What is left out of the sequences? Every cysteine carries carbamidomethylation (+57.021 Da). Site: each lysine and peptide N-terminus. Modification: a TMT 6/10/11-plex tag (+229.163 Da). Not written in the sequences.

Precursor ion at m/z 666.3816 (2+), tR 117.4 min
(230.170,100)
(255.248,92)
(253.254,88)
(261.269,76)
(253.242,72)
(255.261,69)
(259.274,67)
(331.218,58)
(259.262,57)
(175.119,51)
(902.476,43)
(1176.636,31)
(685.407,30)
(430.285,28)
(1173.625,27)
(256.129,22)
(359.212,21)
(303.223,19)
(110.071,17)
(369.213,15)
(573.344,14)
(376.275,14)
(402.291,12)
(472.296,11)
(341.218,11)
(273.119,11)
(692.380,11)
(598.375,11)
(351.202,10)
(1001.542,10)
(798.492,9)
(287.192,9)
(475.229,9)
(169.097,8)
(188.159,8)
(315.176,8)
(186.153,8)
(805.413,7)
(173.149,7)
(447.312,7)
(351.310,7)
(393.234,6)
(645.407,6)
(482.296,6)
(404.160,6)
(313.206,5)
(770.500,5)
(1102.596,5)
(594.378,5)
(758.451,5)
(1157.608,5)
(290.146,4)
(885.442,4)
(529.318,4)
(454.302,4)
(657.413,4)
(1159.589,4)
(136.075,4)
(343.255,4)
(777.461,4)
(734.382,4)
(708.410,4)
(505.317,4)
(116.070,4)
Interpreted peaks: 175.119 y1 | 230.170 cleaved tag | 256.129 int PAS | 273.119 y2-NH3 | 290.146 y2 | 303.223 a1 | 315.176 y5-H2O++ | 331.218 b1 | 369.213 int PASI | 402.291 a2 | 404.160 y3-NH3 | 430.285 b2 | 482.296 int PASIL | 598.375 b4 | 657.413 a5 | 685.407 b5 | 734.382 y6 | 770.500 a6 | 798.492 b6 | 885.442 y8-NH3 | 902.476 y8 | 1001.542 y9
ID: TVPASILMDR (prob. 99%)
Modifications: only the fixed ones | Formula: C55[13C]4H103N14[15N]O17S | Monoisotopic mass: 1330.7482 Da | Intensity explained: 36% | Backbone bonds with an ion: 7 of 9 | Protein: Uncharacterized protein (MGAL_10B073385, A0A8B6E7T2) | Protein positions: 76-85 | Species: Mytilus galloprovincialis | Order not fixed by the main ion series: P3-A4, L7-M8

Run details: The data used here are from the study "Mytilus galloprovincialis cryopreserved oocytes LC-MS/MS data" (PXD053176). Species: Mytilus galloprovincialis. Digestion protease: trypsin. Note that the instrument was LTQ Orbitrap Elite.